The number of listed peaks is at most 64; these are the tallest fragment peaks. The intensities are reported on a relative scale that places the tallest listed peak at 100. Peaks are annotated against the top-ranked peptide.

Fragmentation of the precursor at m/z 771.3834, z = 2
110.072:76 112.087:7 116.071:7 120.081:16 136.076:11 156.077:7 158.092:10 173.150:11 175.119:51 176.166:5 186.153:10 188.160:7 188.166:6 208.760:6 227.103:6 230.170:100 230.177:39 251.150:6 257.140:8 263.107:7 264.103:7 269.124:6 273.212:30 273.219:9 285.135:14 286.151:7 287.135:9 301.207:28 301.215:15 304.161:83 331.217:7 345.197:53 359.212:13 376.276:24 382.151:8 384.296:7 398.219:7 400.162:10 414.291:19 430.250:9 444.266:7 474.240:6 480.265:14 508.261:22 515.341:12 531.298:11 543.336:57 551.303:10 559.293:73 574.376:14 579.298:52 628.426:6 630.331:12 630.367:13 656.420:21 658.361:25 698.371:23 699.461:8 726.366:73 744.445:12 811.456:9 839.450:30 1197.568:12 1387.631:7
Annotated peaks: y1 +R at 175.12; y2 +E at 304.16; y9 at 1197.57; b1 +[TMT6plex]-D at 345.20; b2 +Y at 508.26; b3 +A at 579.30; b4 +F at 726.37; b5 +I at 839.45; y1-NH3 at 158.09; y2-H2O at 286.15; y2-NH3 at 287.14; a2 at 480.27; a3 at 551.30; a4 at 698.37; a5 at 811.46; int(IH) at 251.15; int(HF-CO) at 257.14; int(HF) at 285.14; int(FIH) at 398.22; int(HFD) at 400.16; imm H at 110.07; imm R-NH3 at 112.09; imm F at 120.08; imm Y at 136.08; intact tag at 230.17
Hits:
1. [TMT6plex]-DYAFIHFDER | near certain
PTMs: a TMT 6/10/11-plex tag on the N-terminus | Calculated mass: 1540.7513 Da | Matched intensity: 55% | Backbone bonds with an ion: 7 of 9 | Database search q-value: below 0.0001 | From protein: Heterogeneous nuclear ribonucleoprotein Q (SYNCRIP, O60506) | Position in protein: 372-381 | Precursor neutral mass: 1540.752 Da

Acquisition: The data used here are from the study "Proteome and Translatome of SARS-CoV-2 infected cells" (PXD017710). The sample analysed here came from Homo sapiens. Conditions of this sample: run type: fraction series; material: cells; fraction: 3. The protease used was trypsin. Peptides were fragmented with HCD and the spectra were recorded on Q Exactive HF.